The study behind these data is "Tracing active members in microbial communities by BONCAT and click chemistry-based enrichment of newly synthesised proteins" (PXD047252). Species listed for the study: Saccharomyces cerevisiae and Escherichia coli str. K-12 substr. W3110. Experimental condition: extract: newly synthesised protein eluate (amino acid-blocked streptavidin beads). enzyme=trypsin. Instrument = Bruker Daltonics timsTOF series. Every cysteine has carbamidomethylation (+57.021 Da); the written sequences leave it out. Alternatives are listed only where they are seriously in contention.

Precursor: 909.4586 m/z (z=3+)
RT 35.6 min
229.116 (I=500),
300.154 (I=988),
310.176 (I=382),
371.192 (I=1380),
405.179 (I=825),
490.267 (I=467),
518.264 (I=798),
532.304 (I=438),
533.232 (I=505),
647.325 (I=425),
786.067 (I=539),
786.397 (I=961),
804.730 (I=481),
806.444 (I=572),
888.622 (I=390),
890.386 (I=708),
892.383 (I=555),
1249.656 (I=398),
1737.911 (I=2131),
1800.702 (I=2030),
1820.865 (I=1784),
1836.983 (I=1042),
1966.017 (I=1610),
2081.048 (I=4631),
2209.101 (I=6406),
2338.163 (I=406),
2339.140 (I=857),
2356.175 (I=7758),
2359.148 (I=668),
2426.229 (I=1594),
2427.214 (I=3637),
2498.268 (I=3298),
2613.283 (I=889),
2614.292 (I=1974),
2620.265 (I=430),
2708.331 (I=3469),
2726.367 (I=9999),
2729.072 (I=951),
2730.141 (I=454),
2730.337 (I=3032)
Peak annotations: 310.176 [y2]; 806.444 [y7]; 1737.911 [y16]; 1836.983 [y17]; 1966.017 [y18]; 2081.048 [y19]; 2209.101 [y20]; 2356.175 [y21]; 2427.214 [y22]; 2498.268 [y23]; 2613.283 [y24]; 229.116 [b2]; 300.154 [b3]; 371.192 [b4]; 518.264 [b5]; 890.386 [b8]; 2338.163 [y21-18]; 2339.140 [y21-17]; 490.267 [a5]; 2726.367 [precursor]; 405.179 [DAAF internal]; 2614.292 [y24 isotope]
Sequence: IDAAFQDEVAASEGFLKQPVGKDYK - 90%
Mods: none
Theoretical neutral mass: 2725.3599 Da
Precursor mass error: -2.2 ppm
Explained intensity: 73%
Backbone bonds with an ion: 11 of 24
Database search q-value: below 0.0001
Protein match: Histidine-binding periplasmic protein (hisJ, P0AEU2)
Taxon: Escherichia coli
Neutral mass: 2725.354 Da
Residues the ladder does not order: A10-Q18, P19-D23, Y24-K25